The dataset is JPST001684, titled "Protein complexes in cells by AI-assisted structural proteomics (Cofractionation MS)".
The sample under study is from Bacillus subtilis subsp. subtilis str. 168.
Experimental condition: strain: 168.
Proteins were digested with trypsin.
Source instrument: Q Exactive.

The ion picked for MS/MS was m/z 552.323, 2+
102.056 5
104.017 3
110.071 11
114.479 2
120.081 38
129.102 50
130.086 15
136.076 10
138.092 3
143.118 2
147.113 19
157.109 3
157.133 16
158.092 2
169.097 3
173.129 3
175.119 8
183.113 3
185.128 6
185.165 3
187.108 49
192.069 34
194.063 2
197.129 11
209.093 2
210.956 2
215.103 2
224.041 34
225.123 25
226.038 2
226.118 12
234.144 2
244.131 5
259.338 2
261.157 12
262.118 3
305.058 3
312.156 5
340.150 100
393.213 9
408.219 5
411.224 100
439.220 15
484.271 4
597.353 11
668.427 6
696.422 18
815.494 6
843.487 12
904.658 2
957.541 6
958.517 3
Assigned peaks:
- y1 +K, 147.11
- y2 +N, 261.16
- y3 +F, 408.22
- b4, 484.27
- b5 +L, 597.35
- b6 +V, 696.42
- b7 +F, 843.49
- b8 +N, 957.54
- y1-H2O, 129.10
- y1-NH3, 130.09
- y2-NH3, 244.13
- a6, 668.43
- a7, 815.49
- imm. F, 120.08
Leading candidate: RPVMLVFNK
Match probability: 0.99
Competing matches: none
PTMs: none
Formula: C51H86N14O11S
Monoisotopic mass: 1102.6321 Da
Taxon: Bacillus subtilis
Observed mass: 1102.631 Da